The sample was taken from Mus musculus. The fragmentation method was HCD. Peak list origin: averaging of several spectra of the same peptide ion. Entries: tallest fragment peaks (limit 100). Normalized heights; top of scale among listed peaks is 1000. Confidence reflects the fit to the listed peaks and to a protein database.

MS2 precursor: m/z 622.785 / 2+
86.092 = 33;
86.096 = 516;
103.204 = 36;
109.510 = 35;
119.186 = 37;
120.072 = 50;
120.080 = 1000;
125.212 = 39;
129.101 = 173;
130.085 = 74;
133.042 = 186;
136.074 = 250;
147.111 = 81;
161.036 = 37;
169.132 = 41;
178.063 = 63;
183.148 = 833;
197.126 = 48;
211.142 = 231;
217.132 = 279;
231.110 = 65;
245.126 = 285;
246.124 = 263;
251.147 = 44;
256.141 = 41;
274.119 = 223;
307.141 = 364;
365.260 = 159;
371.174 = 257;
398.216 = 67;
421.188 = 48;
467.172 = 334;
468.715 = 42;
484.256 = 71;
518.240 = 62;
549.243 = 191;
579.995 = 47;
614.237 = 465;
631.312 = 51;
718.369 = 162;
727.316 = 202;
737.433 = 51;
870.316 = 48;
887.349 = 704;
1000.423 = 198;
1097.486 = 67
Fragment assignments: 120.080 imm(F); 183.148 internal PI-CO; 887.349 y6; 86.096 imm(L/I); 614.237 y4; 307.141 y2; 467.172 y3; 245.126 b2; 217.132 a2; 246.124 internal IC[Carbamidomethyl]-CO; 371.174 internal PIC[Carbamidomethyl]; 211.142 internal PI; 274.119 internal IC[Carbamidomethyl]; 727.316 y5; 1000.423 y7; 549.243 y8^2+; 133.042 imm(C(cam)); 129.101 y1-H2O; 147.111 y1; 130.085 y1-NH3; 484.256 internal PIC[Carbamidomethyl]I; 1097.486 y8; 518.240 b4; 631.312 b5; 870.316 y6-NH3; 421.188 internal C[Carbamidomethyl]IF
Putative IDs:
1. FPIC[Carbamidomethyl]IFC[Carbamidomethyl]C[Carbamidomethyl]K (99%)
Modifications: carbamidomethylation on C4, carbamidomethylation on C7 and carbamidomethylation on C8 | Formula: C56H85N13O13S3 | Monoisotopic mass: 1243.5552 Da | Explained intensity: 84% | Cleavages seen: 8 of 8 | Protein's organism: Mus musculus